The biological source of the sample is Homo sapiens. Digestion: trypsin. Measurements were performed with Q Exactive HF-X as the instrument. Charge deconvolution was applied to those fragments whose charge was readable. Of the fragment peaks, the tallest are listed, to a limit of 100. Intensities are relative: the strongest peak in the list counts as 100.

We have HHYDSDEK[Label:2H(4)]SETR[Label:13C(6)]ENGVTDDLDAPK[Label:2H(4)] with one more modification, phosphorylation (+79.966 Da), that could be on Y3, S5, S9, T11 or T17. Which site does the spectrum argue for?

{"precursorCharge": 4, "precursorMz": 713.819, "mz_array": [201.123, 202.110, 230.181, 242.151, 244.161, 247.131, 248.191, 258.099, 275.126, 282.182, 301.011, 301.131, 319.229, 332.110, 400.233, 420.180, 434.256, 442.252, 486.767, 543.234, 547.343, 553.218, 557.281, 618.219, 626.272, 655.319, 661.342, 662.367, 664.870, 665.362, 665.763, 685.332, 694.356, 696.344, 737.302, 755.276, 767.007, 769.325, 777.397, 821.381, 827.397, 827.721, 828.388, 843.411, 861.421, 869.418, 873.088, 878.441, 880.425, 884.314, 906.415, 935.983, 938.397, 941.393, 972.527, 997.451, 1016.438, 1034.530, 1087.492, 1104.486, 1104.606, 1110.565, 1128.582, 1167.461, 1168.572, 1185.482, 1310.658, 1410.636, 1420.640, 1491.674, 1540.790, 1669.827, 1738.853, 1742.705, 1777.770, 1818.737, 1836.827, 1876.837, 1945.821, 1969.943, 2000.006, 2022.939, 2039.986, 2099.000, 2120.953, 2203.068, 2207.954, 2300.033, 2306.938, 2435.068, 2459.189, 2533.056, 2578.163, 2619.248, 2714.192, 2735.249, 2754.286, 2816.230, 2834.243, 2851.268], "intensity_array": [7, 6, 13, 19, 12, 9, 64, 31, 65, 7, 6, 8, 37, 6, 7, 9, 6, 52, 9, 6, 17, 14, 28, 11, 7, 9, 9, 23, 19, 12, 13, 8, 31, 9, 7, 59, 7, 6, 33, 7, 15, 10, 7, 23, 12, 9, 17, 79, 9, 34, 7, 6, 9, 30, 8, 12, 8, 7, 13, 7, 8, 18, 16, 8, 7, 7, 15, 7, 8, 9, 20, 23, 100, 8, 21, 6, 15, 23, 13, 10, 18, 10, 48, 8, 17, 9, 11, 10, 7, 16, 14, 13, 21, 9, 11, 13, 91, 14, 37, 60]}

The modification is placed on S9, which gives HHYDSDEK[Label:2H(4)]S[Phospho]ETR[Label:13C(6)]ENGVTDDLDAPK[Label:2H(4)]. The ion evidence from y15+++ at 557.281, y14 at 1540.790 and y15 at 1669.827 matches a modified S9 and not a modification on T11. Modification at S9 explains b6 at 755.276, b7 at 884.314 and y16 at 1836.827; modification at S5 does not. Judged by b6 at 755.276, b7 at 884.314 and y16 at 1836.827, the fit is to S9 and not to Y3.

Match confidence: near certain, 98%
Marked peaks:
| m/z | ion |
|---|---|
| 201.123 | int(VT) |
| 230.181 | y2-H2O |
| 247.131 | a2 |
| 248.191 | y2 |
| 275.126 | b2 |
| 301.131 | int(HY) |
| 319.229 | y3 |
| 332.110 | int(SDE) |
| 420.180 | b3-H2O |
| 434.256 | y4 |
| 543.234 | b9-H3PO4++ |
| 547.343 | y5 |
| 553.218 | b4 |
| 557.281 | y15+++ |
| 662.367 | y6 |
| 755.276 | b6 |
| 769.325 | b19+++ |
| 777.397 | y7 |
| 861.421 | y8-NH3 |
| 878.441 | y8 |
| 884.314 | b7 |
| 935.983 | y17-H3PO4++ |
| 1016.438 | b8 |
| 1034.530 | y10 |
| 1104.486 | b19-H3PO4++ |
| 1540.790 | y14 |
| 1669.827 | y15 |
| 1738.853 | y16-H3PO4 |
| 1777.770 | b15-H3PO4 |
| 1818.737 | b14 |
| 1836.827 | y16 |
| 1876.837 | b16-H3PO4 |
| 2000.006 | y18-H3PO4 |
| 2207.954 | b19-H3PO4 |
| 2300.033 | y20 |
| 2578.163 | y22 |